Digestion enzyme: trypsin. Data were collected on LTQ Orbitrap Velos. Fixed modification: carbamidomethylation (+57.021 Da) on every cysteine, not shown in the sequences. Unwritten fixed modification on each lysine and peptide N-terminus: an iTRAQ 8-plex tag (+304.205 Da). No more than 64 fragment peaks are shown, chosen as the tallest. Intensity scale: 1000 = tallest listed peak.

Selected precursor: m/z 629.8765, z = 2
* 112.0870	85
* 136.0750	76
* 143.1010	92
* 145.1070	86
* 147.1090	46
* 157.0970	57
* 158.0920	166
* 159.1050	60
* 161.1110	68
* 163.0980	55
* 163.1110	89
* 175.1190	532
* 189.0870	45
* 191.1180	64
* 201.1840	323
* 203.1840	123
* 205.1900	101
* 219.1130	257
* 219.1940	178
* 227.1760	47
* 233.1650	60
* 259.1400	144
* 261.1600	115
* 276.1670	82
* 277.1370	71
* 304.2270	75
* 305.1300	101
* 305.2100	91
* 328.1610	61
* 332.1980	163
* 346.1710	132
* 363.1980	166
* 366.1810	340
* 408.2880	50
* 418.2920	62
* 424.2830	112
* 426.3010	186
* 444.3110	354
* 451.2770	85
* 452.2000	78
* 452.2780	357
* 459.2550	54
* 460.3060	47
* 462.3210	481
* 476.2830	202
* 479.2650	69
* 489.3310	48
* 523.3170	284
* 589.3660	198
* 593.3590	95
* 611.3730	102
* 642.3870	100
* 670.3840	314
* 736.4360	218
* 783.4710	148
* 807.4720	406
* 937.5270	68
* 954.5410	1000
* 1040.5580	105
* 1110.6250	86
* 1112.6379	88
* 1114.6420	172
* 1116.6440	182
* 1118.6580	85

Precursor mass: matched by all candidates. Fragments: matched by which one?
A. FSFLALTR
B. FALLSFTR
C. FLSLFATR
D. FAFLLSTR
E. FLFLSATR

Choose D, FAFLLSTR. Matched b and y ions by option: 4 for A, 6 for B, 4 for C, 11 for D and 4 for E.

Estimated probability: 99%
Ion assignments: 175.12 is y1, 276.17 is y2, 363.20 is y3, 476.28 is y4, 589.37 is y5, 736.44 is y6, 807.47 is y7, 452.28 is b1, 523.32 is b2, 670.38 is b3, 783.47 is b4, 158.09 is y1-NH3, 259.14 is y2-NH3, 346.17 is y3-NH3, 459.26 is y4-NH3, 424.28 is a1, 642.39 is a3, 332.20 is internal AFL, 112.09 is Imm-R-NH3, 305.21 is intact tag